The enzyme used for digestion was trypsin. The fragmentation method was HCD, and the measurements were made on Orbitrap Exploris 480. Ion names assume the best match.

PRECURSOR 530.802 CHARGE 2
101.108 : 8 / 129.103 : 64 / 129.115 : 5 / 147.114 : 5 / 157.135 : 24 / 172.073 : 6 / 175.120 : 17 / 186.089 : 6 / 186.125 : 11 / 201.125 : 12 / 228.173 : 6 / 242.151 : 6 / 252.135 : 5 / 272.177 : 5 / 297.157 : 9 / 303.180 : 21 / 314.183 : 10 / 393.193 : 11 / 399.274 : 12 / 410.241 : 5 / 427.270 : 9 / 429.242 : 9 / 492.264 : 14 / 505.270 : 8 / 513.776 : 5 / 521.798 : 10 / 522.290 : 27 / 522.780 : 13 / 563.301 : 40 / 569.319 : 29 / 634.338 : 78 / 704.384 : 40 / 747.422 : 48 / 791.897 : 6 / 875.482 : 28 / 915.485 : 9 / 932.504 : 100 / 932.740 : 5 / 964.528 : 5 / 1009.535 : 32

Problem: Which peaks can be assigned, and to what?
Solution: y9 932.504 | y6 634.338 | y7 747.422 | y5 563.301 | y8 875.482 | precursor-NH3++ 522.290 | y1 175.120 | y4 492.264 | a4 399.274 | b2 186.125 | y3 393.193 | b3 314.183 | precursor-H2O++ 521.798 | y9-NH3 915.485 | b3-NH3 297.157 | b4 427.270 | y8-H2O++ 429.242 | a1 101.108 | int QL 242.151 | int GQ 186.089 | imm R 129.115 | b4-NH3 410.241

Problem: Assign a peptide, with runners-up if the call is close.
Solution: KGQLAAVMSR [99%]